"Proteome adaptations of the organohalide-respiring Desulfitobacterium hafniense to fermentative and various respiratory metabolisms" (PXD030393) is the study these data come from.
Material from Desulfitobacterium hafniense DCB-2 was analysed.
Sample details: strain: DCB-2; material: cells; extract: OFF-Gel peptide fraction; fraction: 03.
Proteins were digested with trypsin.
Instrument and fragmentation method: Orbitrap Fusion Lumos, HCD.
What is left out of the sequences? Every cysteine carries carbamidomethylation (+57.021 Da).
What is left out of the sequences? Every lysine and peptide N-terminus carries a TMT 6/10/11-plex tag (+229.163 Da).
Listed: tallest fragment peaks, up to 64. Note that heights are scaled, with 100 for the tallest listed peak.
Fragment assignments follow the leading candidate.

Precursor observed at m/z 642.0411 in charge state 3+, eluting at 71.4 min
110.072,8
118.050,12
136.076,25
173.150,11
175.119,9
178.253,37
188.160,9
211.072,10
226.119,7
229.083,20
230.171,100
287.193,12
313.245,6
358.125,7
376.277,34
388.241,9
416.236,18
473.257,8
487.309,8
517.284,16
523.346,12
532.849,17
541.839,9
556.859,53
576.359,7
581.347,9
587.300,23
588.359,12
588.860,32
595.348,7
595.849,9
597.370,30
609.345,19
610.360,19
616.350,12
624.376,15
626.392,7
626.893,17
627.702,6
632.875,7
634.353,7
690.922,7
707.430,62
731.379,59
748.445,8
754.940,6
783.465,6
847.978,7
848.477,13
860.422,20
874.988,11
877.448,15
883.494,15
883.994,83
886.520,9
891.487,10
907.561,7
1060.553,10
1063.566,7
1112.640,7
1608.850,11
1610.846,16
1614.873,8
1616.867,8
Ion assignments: 376.277 y1 +K; 523.346 y2 +F; 707.430 y4 +PS; 532.849 y5 2+ +K; 597.370 y6 2+ +E; 754.940 y9 2+ +TVD; 287.193 b1 +G; 416.236 b2 +E; 517.284 b3 +T; 616.350 b4 +V; 731.379 b5 +D; 860.422 b6 +E; 609.345 b7 2+ +K; 588.359 y6-H2O 2+; 588.860 y6-NH3 2+; 388.241 a2; 230.171 cleaved tag
Proposed peptide: GETVDEKPSFK
Probability: 0.99
Molecular formula: C78[13C]12H145N16[15N]3O26; Monoisotopic mass: 1923.0922 Da; Error: +4.8 ppm; Share of listed intensity explained: 43%; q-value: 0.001; Order not fixed by the main ion series: P8-S9